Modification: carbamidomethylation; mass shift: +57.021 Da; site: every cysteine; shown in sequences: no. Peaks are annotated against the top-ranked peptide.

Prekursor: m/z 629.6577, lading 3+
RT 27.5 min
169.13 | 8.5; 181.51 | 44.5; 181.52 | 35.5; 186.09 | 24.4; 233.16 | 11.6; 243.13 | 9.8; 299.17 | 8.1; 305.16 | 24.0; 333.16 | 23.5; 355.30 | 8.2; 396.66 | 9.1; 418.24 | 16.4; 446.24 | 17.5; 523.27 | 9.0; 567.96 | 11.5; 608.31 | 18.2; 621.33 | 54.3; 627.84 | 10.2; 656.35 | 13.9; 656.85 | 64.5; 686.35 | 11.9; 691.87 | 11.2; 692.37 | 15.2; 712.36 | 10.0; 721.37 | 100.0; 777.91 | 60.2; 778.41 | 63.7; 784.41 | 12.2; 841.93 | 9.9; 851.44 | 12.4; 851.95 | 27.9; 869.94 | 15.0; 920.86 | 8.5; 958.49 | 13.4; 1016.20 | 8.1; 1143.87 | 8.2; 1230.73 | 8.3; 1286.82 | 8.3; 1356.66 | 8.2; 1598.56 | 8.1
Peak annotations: 721.37 (y15++); 656.85 (y14++); 778.41 (y16++ isotope); 777.91 (y16++); 621.33 (y13++); 186.09 (b3); 305.16 (a4); 333.16 (b4); 446.24 (b5); 418.24 (a5); 958.49 (y10); 851.44 (y17++); 686.35 (y7); 567.96 (y17+++); 712.36 (y15-H2O++); 243.13 (internal-LE); 523.27 (y11++)
Peptide candidates:
- GGAFLEAPVSGSKGPAEQGK: high
Elemental formula: C82H131N23O28
Monoisotopic mass: 1885.9534 Da
Share of listed intensity explained: 62%
Cleavages seen: 8 of 19
Taxon: Chlamydomonas reinhardtii
Precursor neutral mass: 1885.951 Da

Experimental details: Material from Chlamydomonas reinhardtii was analysed. Recorded for this sample: strain: CC-4422 (dhc1b-3, mt+); genotype: dhc1b-3 temperature-sensitive dynein-2 heavy chain mutant; material: cilia; treatment: 34 °C for 10 hours, in situ DSSO cross-linking; medium: Tris-acetate-phosphate (TAP); extract: DSSO cross-linked peptides, size exclusion chromatography fraction; fraction: SEC C4. The enzyme used for digestion was trypsin. Data were collected on Orbitrap Eclipse.